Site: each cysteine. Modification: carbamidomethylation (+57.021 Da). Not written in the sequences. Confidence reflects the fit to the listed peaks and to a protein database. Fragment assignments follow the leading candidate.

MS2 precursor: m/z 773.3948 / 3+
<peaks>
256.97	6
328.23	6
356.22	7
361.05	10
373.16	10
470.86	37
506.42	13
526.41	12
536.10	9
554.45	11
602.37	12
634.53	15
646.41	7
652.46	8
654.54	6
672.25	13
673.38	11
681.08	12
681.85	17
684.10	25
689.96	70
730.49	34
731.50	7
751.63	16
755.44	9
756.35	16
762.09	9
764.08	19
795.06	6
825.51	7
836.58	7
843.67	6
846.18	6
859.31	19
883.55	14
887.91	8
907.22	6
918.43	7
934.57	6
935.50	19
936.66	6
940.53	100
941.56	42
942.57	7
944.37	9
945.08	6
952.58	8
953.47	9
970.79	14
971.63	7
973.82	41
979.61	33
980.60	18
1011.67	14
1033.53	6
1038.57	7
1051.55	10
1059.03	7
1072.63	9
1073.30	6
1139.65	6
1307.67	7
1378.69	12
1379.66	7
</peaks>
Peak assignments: 602.37 = y5; 673.38 = y6 +A; 730.49 = y7 +G; 843.67 = y8 +L; 940.53 = y9 +P; 470.86 = y9++; 1011.67 = y10 +A; 506.42 = y10++; 1139.65 = y11 +Q; 634.53 = y13++ +GA; 684.10 = y14++ +V; 952.58 = b9; 1051.55 = b10 +V; 1307.67 = b13 +GAQ; 654.54 = b13++; 1378.69 = b14 +A; 689.96 = b14++; 795.06 = b16++ +PL; 859.31 = b18++ +GA; 944.37 = b20++ +GL; 979.61 = b21++ +A; 1072.63 = b22++ +W; 825.51 = y8-H2O; 373.16 = b3-H2O; 1033.53 = b10-H2O; 681.08 = b14-H2O++; 970.79 = b21-H2O++; 731.50 = y7 13C; 941.56 = y9 13C; 1379.66 = b14 13C
Candidate: ENFYGGNGIVGAQAPLGAGLAWR
Reliability: 99%
Formula: C105H156N30O30; Theoretical neutral mass: 2317.1604 Da; Share of listed intensity explained: 61%; Bonds covered: 12 of 22; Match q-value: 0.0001; Source protein: pyruvate dehydrogenase (acetyl-transferring) (Tb10.389.0890, Q388X3); Residues: 146-168; Protein's organism: Trypanosoma brucei; Measured neutral mass: 2317.163 Da

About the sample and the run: Source species: Trypanosoma brucei brucei TREU927. Recorded for this sample: strain: TREU927; material: affinity-purified mitoribosomal small subunit assembly intermediate. Protein digestion was performed with trypsin. Spectra were acquired on LTQ Orbitrap Elite. The fragment scans are low resolution (about ±0.5 m/z).